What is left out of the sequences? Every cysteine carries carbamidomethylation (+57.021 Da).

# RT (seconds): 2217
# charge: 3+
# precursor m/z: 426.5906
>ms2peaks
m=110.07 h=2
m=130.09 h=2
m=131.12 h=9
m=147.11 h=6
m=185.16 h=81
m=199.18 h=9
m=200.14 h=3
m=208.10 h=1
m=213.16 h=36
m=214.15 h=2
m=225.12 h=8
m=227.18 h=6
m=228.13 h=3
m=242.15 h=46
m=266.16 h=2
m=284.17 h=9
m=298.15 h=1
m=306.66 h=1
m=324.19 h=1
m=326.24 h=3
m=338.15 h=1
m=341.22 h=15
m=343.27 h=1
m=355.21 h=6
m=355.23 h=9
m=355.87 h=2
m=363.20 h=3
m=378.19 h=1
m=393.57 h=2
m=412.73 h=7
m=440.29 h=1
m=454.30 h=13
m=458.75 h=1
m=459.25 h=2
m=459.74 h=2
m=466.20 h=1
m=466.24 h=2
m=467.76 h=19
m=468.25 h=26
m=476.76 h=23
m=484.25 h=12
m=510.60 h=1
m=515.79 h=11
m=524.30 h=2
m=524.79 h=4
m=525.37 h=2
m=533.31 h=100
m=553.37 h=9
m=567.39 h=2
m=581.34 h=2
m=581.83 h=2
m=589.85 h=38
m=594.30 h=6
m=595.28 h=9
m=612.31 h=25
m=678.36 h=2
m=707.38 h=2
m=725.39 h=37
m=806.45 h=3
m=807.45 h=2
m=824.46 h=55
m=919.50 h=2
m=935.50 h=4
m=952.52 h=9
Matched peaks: 147.11 (y1), 284.17 (y2), 355.21 (y3), 484.25 (y4), 612.31 (y5), 306.66 (y5^2+), 725.39 (y6), 363.20 (y6^2+), 824.46 (y7), 412.73 (y7^2+), 952.52 (y8), 476.76 (y8^2+), 533.31 (y9^2+), 355.87 (y9^3+), 589.85 (y10^2+), 393.57 (y10^3+), 213.16 (b2), 326.24 (b3), 454.30 (b4), 553.37 (b5), 130.09 (y1-17), 266.16 (y2-18), 466.24 (y4-18), 594.30 (y5-18), 595.28 (y5-17), 298.15 (y5-17^2+), 707.38 (y6-18), 806.45 (y7-18), 935.50 (y8-17), 467.76 (y8-18^2+), 468.25 (y8-17^2+), 524.30 (y9-18^2+), 524.79 (y9-17^2+), 581.34 (y10-17^2+), 185.16 (a2), 525.37 (a5), 199.18 (internal LL-28), 200.14 (internal QV-28), 214.15 (internal LQ-28), 227.18 (internal LL), 228.13 (internal QV), 242.15 (internal LQ), 338.15 (internal EAH), 341.22 (internal LQV), 355.23 (internal LLQ), 466.20 (internal QEAH), 110.07 (immonium H), 581.83 (y10-17^2+ M+1)
Peptide call: VLLQVLQEAHK
Est. probability: 0.99
Modified residues: none | Calculated monoisotopic mass: 1276.7503 Da | Precursor mass error: -0.3 ppm | Share of listed intensity explained: 93% | Bond coverage: 10 of 10

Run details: Experimental condition: run type: standard. MS/MS fragmentation: HCD. Sample: chemically synthesised peptides.